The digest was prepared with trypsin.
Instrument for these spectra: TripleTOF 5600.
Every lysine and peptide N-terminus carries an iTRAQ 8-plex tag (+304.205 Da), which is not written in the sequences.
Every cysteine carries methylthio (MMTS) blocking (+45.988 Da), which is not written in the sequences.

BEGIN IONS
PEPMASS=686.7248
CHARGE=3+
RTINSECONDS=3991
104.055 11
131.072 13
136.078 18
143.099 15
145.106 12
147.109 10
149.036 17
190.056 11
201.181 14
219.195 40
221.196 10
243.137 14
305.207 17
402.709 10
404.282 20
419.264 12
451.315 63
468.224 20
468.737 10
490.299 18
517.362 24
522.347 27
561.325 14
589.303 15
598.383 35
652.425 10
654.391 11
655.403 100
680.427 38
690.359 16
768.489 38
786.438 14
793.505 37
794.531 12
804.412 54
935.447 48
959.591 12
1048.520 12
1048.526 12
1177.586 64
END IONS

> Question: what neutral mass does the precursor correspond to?
M = (m/z − 1.00728) × 3 = 2057.153 Da.

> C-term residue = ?
K (lysine).

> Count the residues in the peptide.
Number of residues: 13.

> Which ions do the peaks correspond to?
| m/z | ion |
|---|---|
| 451.315 | y1 +K |
| 598.383 | y2 +F |
| 655.403 | y3 +G |
| 768.489 | y4 +L |
| 561.325 | b3 +NAA |
| 690.359 | b4 +E |
| 804.412 | b5 +N |
| 935.447 | b6 +M |
| 1048.526 | b7 +L |
| 1177.586 | b8 +E |

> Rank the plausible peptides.
NAAENMLEILGFK
Certainty: 99%